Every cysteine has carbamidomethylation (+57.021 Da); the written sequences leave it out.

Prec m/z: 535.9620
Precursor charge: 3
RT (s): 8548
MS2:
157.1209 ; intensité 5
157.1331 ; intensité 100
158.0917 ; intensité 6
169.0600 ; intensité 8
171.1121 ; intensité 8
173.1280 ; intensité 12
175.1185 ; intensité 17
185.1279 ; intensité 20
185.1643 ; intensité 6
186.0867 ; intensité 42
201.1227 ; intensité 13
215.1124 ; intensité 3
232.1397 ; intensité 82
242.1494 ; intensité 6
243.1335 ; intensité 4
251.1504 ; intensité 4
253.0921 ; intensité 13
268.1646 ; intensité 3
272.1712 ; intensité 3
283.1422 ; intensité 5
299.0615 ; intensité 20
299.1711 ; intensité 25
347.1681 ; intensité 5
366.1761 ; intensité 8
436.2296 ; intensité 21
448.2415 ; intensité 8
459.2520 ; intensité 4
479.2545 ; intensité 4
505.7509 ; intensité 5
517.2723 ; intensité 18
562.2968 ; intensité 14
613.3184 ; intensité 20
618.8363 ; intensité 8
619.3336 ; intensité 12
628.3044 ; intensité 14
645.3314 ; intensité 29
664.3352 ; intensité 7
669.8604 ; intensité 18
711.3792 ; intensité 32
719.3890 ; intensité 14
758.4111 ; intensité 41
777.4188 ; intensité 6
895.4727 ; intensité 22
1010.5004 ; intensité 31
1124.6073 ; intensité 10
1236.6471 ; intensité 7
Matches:
#1 AIGQLLDHLQAVDGR - near certain, 99%
Modified residues: none
Precursor mass error: +0.4 ppm
Cleavages seen: 12 of 14
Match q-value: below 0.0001
Protein match: serine O-acetyltransferase (cysE, Q9HXI6)
Position in protein: 204-218
Protein's organism: Pseudomonas aeruginosa
Annotation:
m/z 175.1185: y1
m/z 232.1397: y2
m/z 347.1681: y3
m/z 517.2723: y5
m/z 645.3314: y6
m/z 758.4111: y7
m/z 895.4727: y8
m/z 448.2415: y8++
m/z 1010.5004: y9
m/z 505.7509: y9++
m/z 562.2968: y10++
m/z 618.8363: y11++
m/z 711.3792: y13++
m/z 185.1279: b2
m/z 242.1494: b3
m/z 158.0917: y1-NH3
m/z 215.1124: y2-NH3
m/z 628.3044: y6-NH3
m/z 157.1331: a2
m/z 171.1121: int. IG
m/z 186.0867: int. GQ
m/z 251.1504: int. HL
m/z 253.0921: int. DH
m/z 299.1711: int. IGQ
m/z 366.1761: int. LDH

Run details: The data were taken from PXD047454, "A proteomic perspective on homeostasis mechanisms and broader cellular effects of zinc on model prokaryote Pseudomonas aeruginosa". Organism(s): Pseudomonas aeruginosa PAO1. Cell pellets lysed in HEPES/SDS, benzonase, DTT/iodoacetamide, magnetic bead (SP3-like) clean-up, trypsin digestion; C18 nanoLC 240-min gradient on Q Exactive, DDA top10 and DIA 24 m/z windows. The sample: material: cells; medium: M9 minimal medium; time: 16 h (mid-log phase). The digest was prepared with trypsin. The instrument in this experiment was Q Exactive.